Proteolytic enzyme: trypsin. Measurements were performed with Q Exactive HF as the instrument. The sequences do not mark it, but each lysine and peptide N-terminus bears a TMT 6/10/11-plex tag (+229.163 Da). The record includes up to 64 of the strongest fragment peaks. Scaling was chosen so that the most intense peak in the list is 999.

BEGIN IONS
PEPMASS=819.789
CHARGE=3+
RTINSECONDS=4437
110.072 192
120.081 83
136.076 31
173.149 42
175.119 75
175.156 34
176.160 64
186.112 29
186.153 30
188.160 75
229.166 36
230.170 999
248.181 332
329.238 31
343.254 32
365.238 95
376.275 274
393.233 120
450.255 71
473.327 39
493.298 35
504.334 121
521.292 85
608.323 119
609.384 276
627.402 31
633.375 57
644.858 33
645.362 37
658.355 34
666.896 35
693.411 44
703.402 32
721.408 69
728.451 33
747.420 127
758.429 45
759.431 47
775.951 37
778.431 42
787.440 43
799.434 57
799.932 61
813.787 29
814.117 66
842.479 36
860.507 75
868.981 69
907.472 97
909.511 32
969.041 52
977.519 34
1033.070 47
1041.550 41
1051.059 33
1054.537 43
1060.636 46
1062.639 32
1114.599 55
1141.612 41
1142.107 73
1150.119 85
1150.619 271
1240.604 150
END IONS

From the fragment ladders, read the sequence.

The precursor appears at m/z 819.789 with charge 3+; its neutral mass is 2456.345 Da.

Series: y; read from: C-terminus; start: water plus a proton (19.018):
y1 376.275: +357.257 = K(+229.16)
y2 504.334: +128.059 = Q
y3 633.375: +129.041 = E
y4 747.420: +114.045 = N
y5 860.507: +113.087 = L/I
Spacing between the final y ion and MH+: 1596.85 = a gap of unknown composition

b series, N-terminal residue first, counted from a proton (1.007):
b1 393.233: +392.226 = Y with the terminal +229.16
b2 450.255: +57.022 = G
b3 521.292: +71.037 = A
b4 608.323: +87.031 = S
b5 721.408: +113.085 = L/I
b6 778.431: +57.023 = G
b7 907.472: +129.041 = E
b8 1054.537: +147.065 = F
b ion 1240.604: +186.067 = a gap that may be W, or A + D, or E + G (this step gives no order)

b 1240.604 plus y 860.507 differs from the neutral mass plus two protons by 357.25 = K(+229.16)

Putting the steps together: YGASLGEF<gap 186.067>KLNEQK. This is not a full sequence. Any L could be I.

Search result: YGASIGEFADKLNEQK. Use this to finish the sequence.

The gap of 186.067 is AD, calculated 186.064.
The whole peptide comes to 2456.352 Da, against 2456.345 measured.

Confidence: very strong
Ions assigned:
376.275: y_1+
504.334: y_2+
633.375: y_3+
747.420: y_4+
860.507: y_5+
609.384: y_6++
666.896: y_7++
775.951: y_9++
868.981: y_11++
969.041: y_13++
1033.070: y_15++
393.233: b_1+
450.255: b_2+
521.292: b_3+
608.323: b_4+
721.408: b_5+
778.431: b_6+
907.472: b_7+
1054.537: b_8+
1240.604: b_10+
799.434: b_11++
977.519: b_14++
1041.550: b_15++
693.411: y_8-H2O++
703.402: b_5-H2O+
365.238: a_1+
493.298: a_3+
813.787: prec-H2O+++
814.117: prec-NH3+++
120.081: immonium F
136.076: immonium Y
230.170: cleaved tag
799.932: b_11++ isotope